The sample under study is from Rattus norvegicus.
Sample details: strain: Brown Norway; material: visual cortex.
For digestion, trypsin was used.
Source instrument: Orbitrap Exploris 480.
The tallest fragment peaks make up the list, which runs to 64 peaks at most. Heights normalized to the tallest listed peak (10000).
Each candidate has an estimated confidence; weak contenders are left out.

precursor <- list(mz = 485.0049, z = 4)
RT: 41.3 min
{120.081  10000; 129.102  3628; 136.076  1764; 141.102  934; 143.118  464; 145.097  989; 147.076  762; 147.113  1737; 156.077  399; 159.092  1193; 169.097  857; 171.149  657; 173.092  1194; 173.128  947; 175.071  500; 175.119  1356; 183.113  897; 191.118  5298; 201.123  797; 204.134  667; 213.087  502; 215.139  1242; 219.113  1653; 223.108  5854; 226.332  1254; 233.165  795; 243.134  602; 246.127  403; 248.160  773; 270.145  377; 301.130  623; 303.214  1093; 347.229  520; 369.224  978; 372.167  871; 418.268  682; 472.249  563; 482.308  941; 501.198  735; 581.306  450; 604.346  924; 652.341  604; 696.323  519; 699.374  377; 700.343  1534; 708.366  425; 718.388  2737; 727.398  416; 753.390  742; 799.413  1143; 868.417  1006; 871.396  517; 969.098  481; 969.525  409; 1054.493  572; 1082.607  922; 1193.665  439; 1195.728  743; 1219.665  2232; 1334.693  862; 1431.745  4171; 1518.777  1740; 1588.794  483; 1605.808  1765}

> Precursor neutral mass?
Taking the proton mass 1.00728 off the m/z and then multiplying by 4 gives 1935.990 Da.

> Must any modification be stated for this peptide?
The answer is no.

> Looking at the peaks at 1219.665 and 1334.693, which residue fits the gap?
That is a gap of 115.028, so it matches aspartate (D) (residue mass 115.027).

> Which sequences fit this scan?
1. AFLSSPDHLNRPINGNGK | 99%

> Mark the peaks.
147.113	y1
204.134	y2
699.374	y7
969.525	y9
1082.607	y10
1219.665	y11
1334.693	y12
1431.745	y13
1518.777	y14
1605.808	y15
219.113	b2
129.102	y1-H2O
1588.794	y15-NH3
191.118	a2
147.076	SS-CO internal
173.128	LS-CO internal
175.071	SS internal
183.113	LS-H2O internal
201.123	LS internal
213.087	PD internal
120.081	imm. F
Further peaks fit a co-eluting peptide: IEGTWDTAYDKR [z=3] - y1 175.119, b2 243.134, y2 303.214, y4 581.306, y5 652.341, y6 753.390, y7 868.417, y8 1054.493